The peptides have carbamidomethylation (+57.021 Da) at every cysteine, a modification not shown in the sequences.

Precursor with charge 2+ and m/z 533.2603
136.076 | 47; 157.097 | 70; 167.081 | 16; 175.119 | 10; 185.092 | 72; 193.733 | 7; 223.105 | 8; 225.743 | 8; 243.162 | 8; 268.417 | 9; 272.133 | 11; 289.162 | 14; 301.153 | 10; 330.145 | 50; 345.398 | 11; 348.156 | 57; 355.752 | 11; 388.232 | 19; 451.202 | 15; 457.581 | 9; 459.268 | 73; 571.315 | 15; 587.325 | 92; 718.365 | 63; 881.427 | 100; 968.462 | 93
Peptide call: PSYMQAVNR (secure, 99%)
Modified residues: none | Monoisotopic mass: 1064.5073 Da | Mass error: -1.2 ppm | Residues the ladder does not order: none
Fragment annotation: immonium Y 136.08 | a2 157.10 | b2-H2O 167.08 | y1 175.12 | b2 185.09 | y2-NH3 272.13 | y2 289.16 | b3-H2O 330.15 | b3 348.16 | y3 388.23 | y4 459.27 | y5 587.33 | y6 718.37 | y7 881.43 | y8 968.46

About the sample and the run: Sampled organism(s): Homo sapiens. Frag. method: HCD.